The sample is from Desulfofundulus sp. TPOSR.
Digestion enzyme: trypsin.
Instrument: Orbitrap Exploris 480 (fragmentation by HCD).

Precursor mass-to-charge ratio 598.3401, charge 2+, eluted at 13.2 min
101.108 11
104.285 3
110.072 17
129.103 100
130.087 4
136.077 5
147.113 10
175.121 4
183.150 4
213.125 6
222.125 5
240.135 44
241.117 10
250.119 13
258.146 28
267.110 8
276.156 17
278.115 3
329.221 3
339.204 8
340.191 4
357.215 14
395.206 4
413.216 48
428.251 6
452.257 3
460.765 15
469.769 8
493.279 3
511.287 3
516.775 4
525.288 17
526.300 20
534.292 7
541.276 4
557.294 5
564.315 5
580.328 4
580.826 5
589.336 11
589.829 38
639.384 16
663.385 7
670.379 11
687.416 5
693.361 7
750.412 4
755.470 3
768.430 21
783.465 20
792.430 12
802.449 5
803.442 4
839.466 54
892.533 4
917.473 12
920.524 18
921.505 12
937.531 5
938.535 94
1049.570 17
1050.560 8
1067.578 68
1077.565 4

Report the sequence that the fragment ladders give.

The neutral mass is 1194.666 Da for the 2+ precursor at m/z 598.3401.

Starting from water plus a proton (19.018), the y series reads from the C-terminus:
y1 147.113: +128.095 = K
y2 276.156: +129.043 = E
y3 413.216: +137.060 = H
y4 526.300: +113.084 = L/I
y5 639.384: +113.084 = L/I
y6 768.430: +129.046 = E
y7 839.466: +71.036 = A
y8 938.535: +99.069 = V
y9 1067.578: +129.043 = E
The last y ion falls 128.09 short of MH+, which corresponds to K

Reading the b ions from the N-terminus, with a proton (1.007) as the start:
b2 258.146: +257.139 = possibly E + K, or R + T
b3 357.215: +99.069 = V
b4 428.251: +71.036 = A
b5 557.294: +129.043 = E
b6 670.379: +113.085 = L/I
b7 783.465: +113.086 = L/I
b8 920.524: +137.059 = H
b9 1049.570: +129.046 = E
Remainder from the last b ion to MH+ minus water: 128.09 = K

It matches KEVAELLHEK, which is 1194.661 Da by calculation. Note that the steps do not separate L from I.

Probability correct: 0.99
Fragment matches: 129.103: y1-H2O, 938.535: y8, 1067.578: y9, 839.466: y7, 413.216: y3, 240.135: b2-H2O, 589.829: prec-NH3++, 258.146: b2, 768.430: y6, 526.300: y4, 783.465: b7, 920.524: b8, 110.072: imm. H, 276.156: y2, 1049.570: b9, 525.288: b9++, 639.384: y5, 460.765: b8++, 357.215: b3, 921.505: y8-NH3, 101.108: a1, 670.379: b6, 589.336: prec-H2O++, 147.113: y1, 241.117: b2-NH3, 267.110: internal-HE, 1050.560: y9-NH3, 339.204: b3-H2O, 469.769: y8++, 534.292: y9++, 428.251: b4, 557.294: b5, 340.191: b3-NH3, 395.206: y3-H2O, 750.412: y6-H2O, 130.087: y1-NH3, 892.533: a8, 516.775: b9-NH3++, 493.279: internal-ELLH, 755.470: a7, 329.221: a3, 452.257: b8-NH3++